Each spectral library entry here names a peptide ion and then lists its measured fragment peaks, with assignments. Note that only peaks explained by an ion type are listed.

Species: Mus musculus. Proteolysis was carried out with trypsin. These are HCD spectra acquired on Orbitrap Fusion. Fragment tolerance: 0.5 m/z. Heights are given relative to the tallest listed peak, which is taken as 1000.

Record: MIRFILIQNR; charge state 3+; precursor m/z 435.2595
BEGIN PEAKS
120.2:217 (imm. F)
175.0:396 (y1)
217.2:178 (a2)
272.1:155 (y2-NH3)
289.1:192 (y2)
383.3:112 (b3-H2O)
399.2:121 (y3-H2O)
401.3:337 (b3)
417.2:1000 (y3)
418.2:116 (y3 isotope)
520.3:217 (a4)
530.3:950 (y4)
531.3:180 (y4 isotope)
548.3:431 (b4)
587.1:244 (y9^2+)
643.4:282 (y5)
661.4:493 (b5)
662.3:170 (b5 isotope)
756.5:48 (y6)
774.4:441 (b6)
775.3:155 (b6 isotope)
859.5:29 (a7)
887.5:15 (b7)
903.4:44 (y7)
904.6:14 (y7 isotope)
END PEAKS
Confidence: 99%

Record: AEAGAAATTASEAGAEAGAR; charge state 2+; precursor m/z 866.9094
BEGIN PEAKS
173.0:206 (a2)
175.1:150 (y1)
201.1:209 (b2)
244.1:220 (a3)
272.1:410 (b3)
303.2:226 (y3)
311.1:257 (b4-H2O)
329.2:133 (b4)
382.2:206 (b5-H2O)
400.2:384 (b5)
453.2:161 (b6-H2O)
471.3:245 (b6)
514.4:152 (a7)
542.3:274 (b7)
631.3:291 (y7)
643.3:184 (b8)
702.3:375 (y8)
716.4:470 (a9)
918.5:678 (y10)
919.4:335 (y10 isotope)
989.6:608 (y11)
990.4:352 (y11 isotope)
1090.6:920 (y12)
1091.5:362 (y12 isotope)
1173.6:138 (y13-H2O)
1191.6:1000 (y13)
1192.7:400 (y13 isotope)
1262.6:720 (y14)
1263.5:392 (y14 isotope)
1333.6:502 (y15)
1334.7:294 (y15 isotope)
END PEAKS
Confidence: 99%

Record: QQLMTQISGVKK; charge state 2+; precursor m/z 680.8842
BEGIN PEAKS
129.1:206 (y1-H2O)
147.1:60 (y1)
239.1:52 (b2-H2O)
240.1:95 (b2-NH3)
257.2:96 (b2 or y2-H2O)
275.3:60 (y2)
353.2:115 (b3-NH3)
354.2:29 (b3-NH3 isotope)
370.2:40 (b3)
431.3:34 (y4)
483.2:21 (b4-H2O)
484.3:98 (b4-NH3)
485.3:37 (b4-NH3 isotope)
518.3:78 (y5)
519.4:27 (y5 isotope)
585.4:37 (b5-NH3)
672.2:1000 (parent-H2O^2+)
742.4:25 (y7-NH3)
759.5:57 (y7)
826.5:43 (b7-NH3)
827.5:26 (b7-NH3 isotope)
860.5:152 (y8)
861.5:69 (y8 isotope)
991.5:122 (y9)
992.5:42 (y9 isotope)
1068.6:27 (b10-H2O)
1104.6:169 (y10)
1105.6:96 (y10 isotope)
1232.7:18 (y11)
END PEAKS
Confidence: 99%

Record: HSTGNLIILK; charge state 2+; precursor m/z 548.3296
BEGIN PEAKS
129.1:224 (y1-H2O)
147.1:253 (y1)
207.2:80 (b2-H2O)
225.1:261 (b2)
242.2:73 (y2-H2O)
260.2:295 (y2)
362.4:150 (b7^2+)
373.3:146 (y3)
486.5:50 (y4)
497.3:59 (b5)
539.6:1000 (parent-H2O^2+)
610.3:190 (b6)
723.4:310 (b7)
724.3:116 (b7 isotope)
836.4:231 (b8)
837.4:122 (b8 isotope)
871.6:234 (y8)
872.5:110 (y8 isotope)
949.5:81 (b9)
950.5:49 (b9 isotope)
958.5:337 (y9)
959.5:179 (y9 isotope)
END PEAKS
Confidence: 99%